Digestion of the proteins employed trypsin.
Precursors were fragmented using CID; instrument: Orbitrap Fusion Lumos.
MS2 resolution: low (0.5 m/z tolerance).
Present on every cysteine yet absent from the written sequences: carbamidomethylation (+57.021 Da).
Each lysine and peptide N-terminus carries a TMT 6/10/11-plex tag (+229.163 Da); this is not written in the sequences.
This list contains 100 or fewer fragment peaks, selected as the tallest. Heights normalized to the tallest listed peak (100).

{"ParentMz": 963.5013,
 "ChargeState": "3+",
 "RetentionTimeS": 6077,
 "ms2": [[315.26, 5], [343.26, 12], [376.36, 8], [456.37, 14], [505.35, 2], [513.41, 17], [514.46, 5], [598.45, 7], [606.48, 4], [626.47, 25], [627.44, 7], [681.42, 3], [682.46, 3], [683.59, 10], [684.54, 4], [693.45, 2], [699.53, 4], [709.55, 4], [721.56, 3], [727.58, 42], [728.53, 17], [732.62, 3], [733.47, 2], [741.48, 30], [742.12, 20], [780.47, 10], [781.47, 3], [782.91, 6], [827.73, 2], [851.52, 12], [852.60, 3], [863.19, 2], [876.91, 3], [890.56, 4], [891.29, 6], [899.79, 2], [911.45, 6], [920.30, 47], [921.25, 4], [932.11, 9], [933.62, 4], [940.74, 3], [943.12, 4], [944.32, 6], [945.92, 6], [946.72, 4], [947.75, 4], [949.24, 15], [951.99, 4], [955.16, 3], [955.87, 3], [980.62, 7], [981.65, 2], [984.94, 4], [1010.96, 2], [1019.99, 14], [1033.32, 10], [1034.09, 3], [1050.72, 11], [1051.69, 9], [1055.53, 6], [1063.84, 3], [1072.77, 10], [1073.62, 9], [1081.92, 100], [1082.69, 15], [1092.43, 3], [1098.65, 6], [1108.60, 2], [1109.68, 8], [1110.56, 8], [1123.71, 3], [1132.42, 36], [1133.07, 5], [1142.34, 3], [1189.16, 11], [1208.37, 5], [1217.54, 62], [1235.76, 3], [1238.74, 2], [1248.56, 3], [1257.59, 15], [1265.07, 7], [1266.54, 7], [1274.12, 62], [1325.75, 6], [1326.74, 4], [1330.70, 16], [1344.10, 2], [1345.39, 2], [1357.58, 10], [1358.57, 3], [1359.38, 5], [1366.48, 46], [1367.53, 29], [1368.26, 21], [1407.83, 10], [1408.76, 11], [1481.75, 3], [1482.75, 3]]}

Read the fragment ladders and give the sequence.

With a charge of 3+, the precursor at m/z 963.5013 amounts to 2887.482 Da as a neutral molecule.

Series: y; read from: C-terminus; start: water plus a proton (19.018):
y1 376.36: +357.34 = K(+229.16)
y2 505.35: +128.99 = E
y3 606.48: +101.13 = T
y4 693.45: +86.97 = S
y5 780.47: +87.02 = S
y6 851.52: +71.05 = A
y7 980.62: +129.10 = E
y8 1109.68: +129.06 = E
y9 1238.74: +129.06 = E
y10 1325.75: +87.01 = S
y11 1481.75: +156.00 = R
Final y -> MH+: 1406.74 = an unresolved gap

The b-ion series, read from the N-terminus, with a start of 1.007 (one proton):
b1 343.26: +342.25 = L/I with the terminal +229.16
b2 456.37: +113.11 = L/I
b3 513.41: +57.04 = G
b4 626.47: +113.06 = L/I
b5 727.58: +101.11 = T
b ion 1050.72: +323.14 = a gap that may be C(+57.02) + Y, or H + W (this step gives no order)
b ion 1235.76: +185.04 = a gap that may be A + N, or G + Q (this step gives no order)
b ion 1407.83: +172.07 = a gap that may be A + T, or D + G (this step gives no order)

That gives LLGLT[323.14 Da][185.04 Da][172.07 Da]RSEEEASSTEK; these steps do not settle the rest. Each L may be isoleucine.

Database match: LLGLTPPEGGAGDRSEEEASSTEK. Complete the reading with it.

The gap of 323.14 is PPE, calculated 323.148.
The gap of 185.04 is GGA, calculated 185.080.
The gap of 172.07 is GD, calculated 172.048.
The peptide's calculated mass is 2887.482 Da.

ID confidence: very high
Annotated peaks: {"a_1": 315.26, "b_1": 343.26, "y_1": 376.36, "b_2": 456.37, "y_2": 505.35, "b_3": 513.41, "b_3 13C": 514.46, "y_3": 606.48, "b_4": 626.47, "b_4 13C": 627.44, "y_4": 693.45, "b_5-H2O": 709.55, "b_5": 727.58, "b_5 13C": 728.53, "y_11++": 741.48, "y_5": 780.47, "y_5 13C": 781.47, "y_6": 851.52, "y_6 13C": 852.60, "b_16++": 890.56, "y_16++": 920.30, "b_17++": 955.16, "y_7": 980.62, "y_7 13C": 981.65, "b_18++": 1019.99, "y_18++": 1033.32, "b_8": 1050.72, "y_19-H2O++": 1072.77, "y_19++": 1081.92, "b_20++": 1098.65, "y_8": 1109.68, "y_20++": 1132.42, "y_22++": 1217.54, "b_11": 1235.76, "y_9": 1238.74, "b_23++": 1257.59, "y_23++": 1274.12, "y_10": 1325.75, "y_10 13C": 1326.74, "b_13": 1407.83, "b_13 13C": 1408.76, "y_11": 1481.75, "y_11 13C": 1482.75}